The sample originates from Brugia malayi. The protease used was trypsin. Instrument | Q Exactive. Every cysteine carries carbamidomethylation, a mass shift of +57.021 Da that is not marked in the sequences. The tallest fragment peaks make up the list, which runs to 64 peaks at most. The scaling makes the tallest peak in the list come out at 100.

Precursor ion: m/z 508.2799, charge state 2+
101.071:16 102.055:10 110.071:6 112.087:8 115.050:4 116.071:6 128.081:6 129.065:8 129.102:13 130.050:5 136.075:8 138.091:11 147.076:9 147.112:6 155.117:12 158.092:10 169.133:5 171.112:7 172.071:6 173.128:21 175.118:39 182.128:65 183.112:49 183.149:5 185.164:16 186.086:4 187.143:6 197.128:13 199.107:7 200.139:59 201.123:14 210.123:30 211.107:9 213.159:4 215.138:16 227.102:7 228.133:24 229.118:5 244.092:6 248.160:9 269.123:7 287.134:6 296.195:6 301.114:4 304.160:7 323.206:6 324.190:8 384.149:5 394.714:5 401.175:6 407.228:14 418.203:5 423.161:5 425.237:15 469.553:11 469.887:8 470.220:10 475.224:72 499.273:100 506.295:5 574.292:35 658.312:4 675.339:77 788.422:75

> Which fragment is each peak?
175.118: y1 +R; 304.160: y2 +E; 418.203: y3 +N; 475.224: y4 +G; 574.292: y5 +V; 675.339: y6 +T; 788.422: y7 +I; 394.714: y7(2+); 228.133: b2 +QV; 158.092: y1-17; 287.134: y2-17; 401.175: y3-17; 658.312: y6-17; 210.123: b2-18; 211.107: b2-17; 323.206: b3-18; 324.190: b3-17; 425.237: b4-17; 101.071: a1; 200.139: a2; 499.273: p-18(2+); 172.071: int. GN; 173.128: int. TV-28; 183.112: int. TV-18; 185.164: int. VI-28; 187.143: int. IT-28; 197.128: int. IT-18; 201.123: int. TV; 213.159: int. VI; 215.138: int. IT; 244.092: int. NE; 301.114: int. GNE; 102.055: immonium E; 112.087: immonium R-17

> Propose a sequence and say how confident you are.
QVITVGNER 99%

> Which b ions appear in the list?
b2.

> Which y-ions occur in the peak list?
y1, y2, y3, y4, y5, y6 and y7.

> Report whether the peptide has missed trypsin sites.
No site was missed.